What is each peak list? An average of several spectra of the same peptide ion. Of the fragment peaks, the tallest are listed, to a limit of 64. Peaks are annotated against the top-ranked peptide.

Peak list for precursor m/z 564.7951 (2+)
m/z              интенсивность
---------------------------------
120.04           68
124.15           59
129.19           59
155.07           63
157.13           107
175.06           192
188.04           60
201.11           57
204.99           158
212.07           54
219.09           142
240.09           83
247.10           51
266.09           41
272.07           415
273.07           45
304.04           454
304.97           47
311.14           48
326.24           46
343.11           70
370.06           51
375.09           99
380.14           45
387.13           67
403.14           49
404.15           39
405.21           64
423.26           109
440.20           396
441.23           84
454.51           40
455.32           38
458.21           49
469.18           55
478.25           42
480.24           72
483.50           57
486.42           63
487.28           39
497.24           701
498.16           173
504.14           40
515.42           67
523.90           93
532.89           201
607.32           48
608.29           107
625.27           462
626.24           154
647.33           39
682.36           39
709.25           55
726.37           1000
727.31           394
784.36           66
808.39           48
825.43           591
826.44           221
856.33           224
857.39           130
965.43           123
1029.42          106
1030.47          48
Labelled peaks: 175.06 (y1+ +R), 343.11 (y3+ +PA), 440.20 (y4+ +P), 497.24 (y5+ +G), 625.27 (y6+ +Q), 726.37 (y7+ +T), 825.43 (y8+ +V), 1029.42 (y10+ +GM(ox)), 157.13 (b2+ +VG), 304.04 (b3+ +M(ox)), 403.14 (b4+ +V), 504.14 (b5+ +T), 423.26 (y4-NH3+), 480.24 (y5-NH3+), 607.32 (y6-H2O+), 608.29 (y6-NH3+), 709.25 (y7-NH3+), 808.39 (y8-NH3+), 129.19 (a2+), 375.09 (a4+), 441.23 (y4+ isotope), 498.16 (y5+ isotope), 626.24 (y6+ isotope), 727.31 (y7+ isotope), 826.44 (y8+ isotope), 1030.47 (y10+ isotope)
Top candidate: VGM(ox)VTQGPPAR, 0.99
Mods: oxidation on M3
Chemical formula: C47H81N15O15S
Monoisotopic mass: 1127.5757 Da
Order not shown by the fragments: P9-A10

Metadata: Taxon: Zea mays. The spectra were recorded with HCD fragmentation. Fragment tolerance: 0.5 m/z.